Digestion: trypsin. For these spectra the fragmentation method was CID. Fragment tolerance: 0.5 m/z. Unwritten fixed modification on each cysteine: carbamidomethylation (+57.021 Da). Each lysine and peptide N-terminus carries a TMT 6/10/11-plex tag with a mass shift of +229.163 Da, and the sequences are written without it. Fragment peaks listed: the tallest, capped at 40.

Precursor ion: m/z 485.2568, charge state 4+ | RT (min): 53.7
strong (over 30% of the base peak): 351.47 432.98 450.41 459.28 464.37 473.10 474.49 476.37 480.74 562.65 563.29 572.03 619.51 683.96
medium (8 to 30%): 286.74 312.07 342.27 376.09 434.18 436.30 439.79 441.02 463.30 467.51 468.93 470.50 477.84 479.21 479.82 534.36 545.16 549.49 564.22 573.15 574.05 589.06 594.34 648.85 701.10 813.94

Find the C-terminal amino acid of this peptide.
Arginine [R].

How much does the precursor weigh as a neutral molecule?
Take the m/z, subtract 1.00728, multiply what remains by 4, and you get 1936.998 Da.

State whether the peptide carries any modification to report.
No, there is none to report.

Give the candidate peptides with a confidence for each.
- RTPAPDSLGLEMEHR [99%]

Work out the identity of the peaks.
{"286.74": "y4(2+)", "312.07": "y2", "436.30": "y7(2+)", "441.02": "y3", "459.28": "a2", "477.84": "b7(2+)", "480.74": "prec-H2O(4+)", "534.36": "b8(2+)", "562.65": "b9(2+)", "572.03": "y4", "573.15": "y4 M+1", "619.51": "b10(2+)", "683.96": "b11(2+)", "701.10": "y5", "813.94": "b13(2+)"}

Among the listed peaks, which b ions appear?
b7, b8, b9, b10, b11 and b13.